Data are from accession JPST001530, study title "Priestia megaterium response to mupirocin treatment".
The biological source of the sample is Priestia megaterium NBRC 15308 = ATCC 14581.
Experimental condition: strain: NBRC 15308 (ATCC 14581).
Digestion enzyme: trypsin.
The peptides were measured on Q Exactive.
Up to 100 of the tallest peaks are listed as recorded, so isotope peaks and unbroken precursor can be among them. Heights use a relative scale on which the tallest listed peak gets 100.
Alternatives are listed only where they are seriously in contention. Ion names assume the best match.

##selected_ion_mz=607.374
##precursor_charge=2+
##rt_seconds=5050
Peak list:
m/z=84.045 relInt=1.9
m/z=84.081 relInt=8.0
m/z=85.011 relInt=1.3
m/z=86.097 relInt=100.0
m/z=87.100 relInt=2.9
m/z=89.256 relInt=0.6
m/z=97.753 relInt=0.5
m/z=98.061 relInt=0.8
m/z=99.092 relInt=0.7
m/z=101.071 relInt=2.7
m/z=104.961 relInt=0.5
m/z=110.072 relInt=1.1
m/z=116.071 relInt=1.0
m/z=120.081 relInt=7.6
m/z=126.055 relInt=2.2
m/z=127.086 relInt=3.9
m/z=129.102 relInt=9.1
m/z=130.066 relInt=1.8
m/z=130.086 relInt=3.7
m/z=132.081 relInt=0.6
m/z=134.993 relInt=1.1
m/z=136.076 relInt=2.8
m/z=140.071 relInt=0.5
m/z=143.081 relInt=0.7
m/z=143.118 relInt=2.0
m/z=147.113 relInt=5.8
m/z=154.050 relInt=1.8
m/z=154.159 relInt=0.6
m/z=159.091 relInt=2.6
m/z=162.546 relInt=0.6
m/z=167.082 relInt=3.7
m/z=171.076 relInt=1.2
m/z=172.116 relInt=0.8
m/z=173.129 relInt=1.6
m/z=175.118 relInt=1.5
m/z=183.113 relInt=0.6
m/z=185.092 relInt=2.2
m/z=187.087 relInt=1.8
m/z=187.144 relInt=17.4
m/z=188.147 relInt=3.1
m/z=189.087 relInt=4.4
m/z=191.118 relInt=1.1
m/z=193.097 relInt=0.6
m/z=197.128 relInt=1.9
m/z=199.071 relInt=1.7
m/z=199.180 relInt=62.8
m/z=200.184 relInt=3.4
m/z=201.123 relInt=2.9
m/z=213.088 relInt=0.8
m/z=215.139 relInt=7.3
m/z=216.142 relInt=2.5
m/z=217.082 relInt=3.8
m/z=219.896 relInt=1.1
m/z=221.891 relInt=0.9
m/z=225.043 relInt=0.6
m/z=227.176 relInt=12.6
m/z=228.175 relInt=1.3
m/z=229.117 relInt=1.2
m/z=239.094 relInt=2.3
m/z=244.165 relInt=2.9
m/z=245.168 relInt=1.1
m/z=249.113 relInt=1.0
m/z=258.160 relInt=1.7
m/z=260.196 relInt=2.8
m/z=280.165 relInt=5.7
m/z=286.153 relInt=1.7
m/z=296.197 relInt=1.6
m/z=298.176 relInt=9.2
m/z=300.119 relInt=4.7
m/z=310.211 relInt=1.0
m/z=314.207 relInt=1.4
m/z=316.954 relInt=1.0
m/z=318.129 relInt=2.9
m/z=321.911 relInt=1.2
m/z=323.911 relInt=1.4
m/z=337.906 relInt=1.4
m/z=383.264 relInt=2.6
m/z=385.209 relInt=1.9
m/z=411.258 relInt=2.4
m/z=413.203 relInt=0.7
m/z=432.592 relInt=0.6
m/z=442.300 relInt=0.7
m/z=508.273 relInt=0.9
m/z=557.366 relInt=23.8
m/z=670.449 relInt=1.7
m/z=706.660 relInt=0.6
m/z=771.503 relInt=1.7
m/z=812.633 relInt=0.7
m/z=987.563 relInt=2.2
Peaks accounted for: y1 = 147.11 | y2 = 260.20 | y5 = 557.37 | y6 = 670.45 | y7 = 771.50 | y9 = 987.56 | b2 = 227.18 | b3 = 314.21 | y1-H2O = 129.10 | y1-NH3 = 130.09 | y4-H2O = 442.30 | b3-H2O = 296.20 | a2 = 199.18 | internal PS-H2O = 167.08 | internal LS-CO = 173.13 | internal LS-H2O = 183.11 | internal PS = 185.09 | internal TI-CO = 187.14 | internal SE-CO = 189.09 | internal TI-H2O = 197.13 | internal SE-H2O = 199.07 | internal LS = 201.12 | internal TI = 215.14 | internal SE = 217.08 | internal IPS-H2O = 280.17 | internal IPS = 298.18 | internal SET-H2O = 300.12 | internal SET = 318.13 | internal IPSL = 411.26 | imm. E-H2O = 84.05 | imm. K-NH3 = 84.08 | imm. L/I = 86.10 | imm. L/I M+1 = 87.10 | internal TI-CO M+1 = 188.15 | a2 M+1 = 200.18 | internal TI M+1 = 216.14
Best candidate: LLSETIPSLLK, very high, 99%
Matched intensity: 81%; Cleavages seen: 7 of 10; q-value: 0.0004; Source protein: Methionyl-tRNA formyltransferase (fmt, A0A0B6AI95); Position in protein: 175-185; Protein's organism: Priestia megaterium; Neutral mass: 1212.733 Da; Order taken from the database: P7-L9